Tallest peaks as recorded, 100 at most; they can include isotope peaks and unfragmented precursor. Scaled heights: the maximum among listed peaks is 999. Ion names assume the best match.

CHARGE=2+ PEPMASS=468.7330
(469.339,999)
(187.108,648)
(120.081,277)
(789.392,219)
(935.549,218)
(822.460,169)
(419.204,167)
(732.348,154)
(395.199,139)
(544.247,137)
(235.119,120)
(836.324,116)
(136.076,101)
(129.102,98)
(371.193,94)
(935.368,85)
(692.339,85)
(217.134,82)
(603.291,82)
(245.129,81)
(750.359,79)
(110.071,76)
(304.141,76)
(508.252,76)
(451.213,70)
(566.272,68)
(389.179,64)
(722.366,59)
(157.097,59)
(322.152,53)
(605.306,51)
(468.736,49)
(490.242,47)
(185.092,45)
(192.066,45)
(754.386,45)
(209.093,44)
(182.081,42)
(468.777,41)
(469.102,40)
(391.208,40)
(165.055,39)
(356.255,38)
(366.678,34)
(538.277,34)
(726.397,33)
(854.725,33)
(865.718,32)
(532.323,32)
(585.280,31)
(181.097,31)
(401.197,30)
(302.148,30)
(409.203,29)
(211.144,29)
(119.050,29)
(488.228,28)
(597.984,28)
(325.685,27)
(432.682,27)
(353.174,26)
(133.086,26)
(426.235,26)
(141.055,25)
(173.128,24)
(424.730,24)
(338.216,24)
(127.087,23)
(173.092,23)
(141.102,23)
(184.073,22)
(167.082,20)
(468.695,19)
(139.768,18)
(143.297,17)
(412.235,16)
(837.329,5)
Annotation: [(187.108, "y2 +PA"), (371.193, "y4 +PS"), (508.252, "y5 +H"), (605.306, "y6 +P"), (692.339, "y7 +S"), (789.392, "y8 +P"), (395.199, "y8++"), (245.129, "b2 +FP"), (566.272, "b5 +SPH"), (750.359, "b7 +PS"), (490.242, "y5-H2O"), (732.348, "b7-H2O"), (366.678, "b7-H2O++"), (217.134, "a2"), (538.277, "a5"), (722.366, "a7"), (468.736, "precursor++"), (157.097, "int PS-CO"), (167.082, "int PS-H2O"), (185.092, "int PS"), (235.119, "int PH"), (304.141, "int SPH-H2O"), (322.152, "int SPH"), (419.204, "int PSPH"), (603.291, "int PSPHPS"), (110.071, "H immonium"), (120.081, "F immonium")]
ID: FPSPHPSPA
Confidence in the match: 0.99
Modifications: none | Elemental formula: C44H61N11O12 | Calculated mass: 935.4501 Da | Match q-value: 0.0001 | Protein: Etoposide-induced protein 2.4 homolog (EI24, O14681) | Taxon: Homo sapiens | Observed mass: 935.451 Da | Order not shown by the fragments: P6-S7, P8-A9

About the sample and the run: Origin (species): Homo sapiens. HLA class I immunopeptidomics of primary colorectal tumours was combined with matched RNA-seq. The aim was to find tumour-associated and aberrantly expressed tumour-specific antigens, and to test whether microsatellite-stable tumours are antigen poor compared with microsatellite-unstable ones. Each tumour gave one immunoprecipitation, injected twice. Peptides analyzed as is, no protease digest. MS used: Orbitrap Ascend.